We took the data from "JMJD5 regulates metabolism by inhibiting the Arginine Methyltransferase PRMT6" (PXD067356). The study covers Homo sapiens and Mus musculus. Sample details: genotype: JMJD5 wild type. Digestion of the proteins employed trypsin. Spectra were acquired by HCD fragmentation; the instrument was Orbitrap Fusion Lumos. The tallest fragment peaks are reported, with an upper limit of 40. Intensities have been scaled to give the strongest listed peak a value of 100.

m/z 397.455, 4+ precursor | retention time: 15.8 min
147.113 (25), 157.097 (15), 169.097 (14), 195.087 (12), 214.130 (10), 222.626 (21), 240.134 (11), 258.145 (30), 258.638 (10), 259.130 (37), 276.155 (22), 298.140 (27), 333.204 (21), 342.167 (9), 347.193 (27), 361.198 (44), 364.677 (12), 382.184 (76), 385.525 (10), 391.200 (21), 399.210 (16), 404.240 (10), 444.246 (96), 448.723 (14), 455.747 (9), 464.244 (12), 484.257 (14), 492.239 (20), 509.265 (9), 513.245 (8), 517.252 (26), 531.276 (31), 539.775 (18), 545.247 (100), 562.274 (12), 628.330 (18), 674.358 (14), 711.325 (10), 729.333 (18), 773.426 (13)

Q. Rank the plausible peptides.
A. RGFMQGHVNRQEK [0.99]

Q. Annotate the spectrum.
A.
b3: 361.198
y2-NH3: 259.130
y2-H2O: 258.145
y1: 147.113
y2: 276.155
a3: 333.204
b4: 492.239
y9-NH3^2: 539.775
y8^2: 484.257
y5: 674.358
y6: 773.426
a4: 464.244
b2: 214.130
y7^2: 455.747
Probably co-isolated: QNRYPSPAEK, 3+, precursor 397.20. Ions: y3 347.193, b3 399.210, y4 444.246, y5 531.276, b4 562.274, y6 628.330